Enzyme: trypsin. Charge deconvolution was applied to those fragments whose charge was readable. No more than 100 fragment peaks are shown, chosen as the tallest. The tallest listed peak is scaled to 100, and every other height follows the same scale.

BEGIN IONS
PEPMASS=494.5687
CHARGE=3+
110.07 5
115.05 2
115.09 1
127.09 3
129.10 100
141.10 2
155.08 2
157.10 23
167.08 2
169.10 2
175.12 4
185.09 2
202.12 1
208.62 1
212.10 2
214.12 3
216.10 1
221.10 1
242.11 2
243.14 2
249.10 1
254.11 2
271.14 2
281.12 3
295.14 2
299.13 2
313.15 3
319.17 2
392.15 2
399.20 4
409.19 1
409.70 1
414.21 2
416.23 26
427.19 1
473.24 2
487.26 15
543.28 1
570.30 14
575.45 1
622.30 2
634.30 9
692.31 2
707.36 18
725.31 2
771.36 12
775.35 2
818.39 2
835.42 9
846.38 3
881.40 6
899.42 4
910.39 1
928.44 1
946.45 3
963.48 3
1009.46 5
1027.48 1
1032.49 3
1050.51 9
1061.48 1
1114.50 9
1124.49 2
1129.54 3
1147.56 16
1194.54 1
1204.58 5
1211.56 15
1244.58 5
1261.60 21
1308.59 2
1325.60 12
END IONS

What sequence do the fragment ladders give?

Precursor (3+) at m/z 494.5687: neutral mass 1480.684 Da.

y series read C-terminus first; origin at water plus a proton (19.018):
y1 175.12: +156.10 = R
y3 319.17: +144.05 = a gap, perhaps G + S
y4 416.23: +97.06 = P
y5 487.26: +71.03 = A
y6 634.30: +147.04 = M(+15.99)
y7 771.36: +137.06 = H
y8 899.42: +128.06 = Q
y10 1114.50: +215.08 = a gap, perhaps N + T, or Q + S
y11 1211.56: +97.06 = P
y? 1325.60: +114.04 = perhaps N, or G + G
The gap from the last y ion to the whole peptide (MH+) is 156.09, which corresponds to a gap, perhaps R, or G + V

b series (read from the N-terminus; start 1.007, a proton):
b? 157.10: +156.09 = a gap, perhaps R, or G + V
b? 214.12: +57.02 = G
b? 271.14: +57.02 = G

Reading, N- to C-terminus: [gap 156.09]GGP[gap 215.08]QHM(ox)AP[gap 144.05]R (unresolved stretches are given as masses).

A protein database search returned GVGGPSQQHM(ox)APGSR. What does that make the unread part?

The gap of 156.09 is GV, calculated 156.090.
The gap of 215.08 is SQ, calculated 215.091.
The gap of 144.05 is GS, calculated 144.053.
The peptide's calculated mass is 1480.684 Da.

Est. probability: 0.99
Assigned peaks: 110.07 [imm H]; 115.05 [int(GG)]; 127.09 [int(GP-28)]; 129.10 [a2]; 141.10 [int(AP-28)]; 155.08 [int(GP)]; 157.10 [b2]; 167.08 [int(PS-18)]; 169.10 [int(AP)]; 175.12 [y1]; 185.09 [int(PS)]; 208.62 [y4^2]; 212.10 [int(GGP)]; 214.12 [b3]; 216.10 [int(SQ)]; 242.11 [int(GPS)]; 243.14 [a4]; 271.14 [b4]; 295.14 [int(PSQ-18)]; 299.13 [int(GGPS)]; 313.15 [int(PSQ)]; 319.17 [y3]; 399.20 [y4-17]; 416.23 [y4]; 473.24 [precursor-64^3]; 487.26 [y5]; 570.30 [y6-64]; 634.30 [y6]; 707.36 [y7-64]; 725.31 [int(PSQQHM(ox))]; 771.36 [y7]; 835.42 [y8-64]; 881.40 [y8-18]; 899.42 [y8]; 963.48 [y9-64]; 1009.46 [y9-18]; 1050.51 [y10-64]; 1114.50 [y10]; 1147.56 [y11-64]; 1204.58 [y12-64]; 1211.56 [y11]; 1261.60 [y13-64]; 1325.60 [y13]